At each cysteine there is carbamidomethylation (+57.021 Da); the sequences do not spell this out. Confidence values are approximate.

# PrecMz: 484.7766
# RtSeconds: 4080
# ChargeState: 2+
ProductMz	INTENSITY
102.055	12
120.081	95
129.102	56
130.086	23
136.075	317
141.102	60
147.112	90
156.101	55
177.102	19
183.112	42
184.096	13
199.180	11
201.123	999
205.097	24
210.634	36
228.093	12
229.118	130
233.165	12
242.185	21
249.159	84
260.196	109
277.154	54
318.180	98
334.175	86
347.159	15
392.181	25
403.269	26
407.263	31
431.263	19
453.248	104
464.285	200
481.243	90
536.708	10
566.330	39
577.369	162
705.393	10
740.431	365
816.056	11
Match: DIYLGFIK
ID confidence: 0.99
Modifications: none
Chemical formula: C48H73N9O12
Calculated monoisotopic mass: 967.5379 Da
Share of listed intensity explained: 87%
Backbone bonds with an ion: 6 of 7
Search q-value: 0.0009
Protein match: Enolase (LOC116297526, A0A6P8I1G4)
Residues: 325-332
Measured neutral mass: 967.539 Da
Residues whose order the peaks leave open: D1-I2
Peak assignments:
F immonium: 120.081
y1-H2O+: 129.102
y1-NH3+: 130.086
Y immonium: 136.075
y1+: 147.112
int. GF-CO: 177.102
a2+: 201.123
int. GF: 205.097
b2+: 229.118
y2-H2O+: 242.185
int. IY-CO: 249.159
y2+: 260.196
int. IY: 277.154
int. LGF: 318.180
int. YLG: 334.175
b3+: 392.181
y3+: 407.263
int. LGFI: 431.263
y4+: 464.285
int. YLGF: 481.243
y5+: 577.369
y6+: 740.431

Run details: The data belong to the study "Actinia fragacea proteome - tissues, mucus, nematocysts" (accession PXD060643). Sampled organism(s): Actinia fragacea. The sample: material: nematocysts; extract: SDT buffer protein extract, trypsin digest. Digested with trypsin. Instrument used: Q Exactive HF.